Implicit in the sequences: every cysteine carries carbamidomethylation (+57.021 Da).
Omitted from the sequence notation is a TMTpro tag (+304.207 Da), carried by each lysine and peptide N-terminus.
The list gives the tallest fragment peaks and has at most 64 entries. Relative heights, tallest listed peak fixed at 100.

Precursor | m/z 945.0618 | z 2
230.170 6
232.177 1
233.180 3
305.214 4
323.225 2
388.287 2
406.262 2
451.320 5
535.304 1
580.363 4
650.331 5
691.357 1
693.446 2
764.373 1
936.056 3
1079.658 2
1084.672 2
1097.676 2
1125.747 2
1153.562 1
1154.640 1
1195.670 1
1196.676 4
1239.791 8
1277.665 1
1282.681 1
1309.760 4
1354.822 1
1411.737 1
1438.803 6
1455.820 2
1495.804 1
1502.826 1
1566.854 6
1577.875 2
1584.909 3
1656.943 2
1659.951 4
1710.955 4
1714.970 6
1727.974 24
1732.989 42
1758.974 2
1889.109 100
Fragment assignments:
mz,ion
305.214,cleaved tag
406.262,b1+
451.320,y1+
535.304,b2+
580.363,y2+
650.331,b3+
693.446,y3+
764.373,b4+
936.056,precursor-H2O++
1125.747,y4+
1196.676,b5+
1239.791,y5+
1309.760,b6+
1354.822,y6+
1438.803,b7+
1889.109,precursor+
Proposed sequence: TEDNKIEK (secure)
Elemental formula: C64[13C]21H144N14[15N]6O26
Calculated monoisotopic mass: 1888.1087 Da
Mass error: +0.2 ppm
Intensity explained: 54%
Species: Python bivittatus

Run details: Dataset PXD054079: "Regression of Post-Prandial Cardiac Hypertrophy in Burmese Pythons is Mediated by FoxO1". The sample was prepared from Python bivittatus. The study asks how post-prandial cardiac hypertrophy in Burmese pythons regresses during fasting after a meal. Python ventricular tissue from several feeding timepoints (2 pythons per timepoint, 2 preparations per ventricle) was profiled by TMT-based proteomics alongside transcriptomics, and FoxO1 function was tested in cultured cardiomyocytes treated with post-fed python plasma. Sample details: material: heart ventricle tissue; mixed: pooled feeding timepoints (TMT multiplex). Protease for the digest: trypsin. MS used: Q Exactive HF-X. Where isotope peaks gave a fragment's charge, it was converted to its singly charged m/z.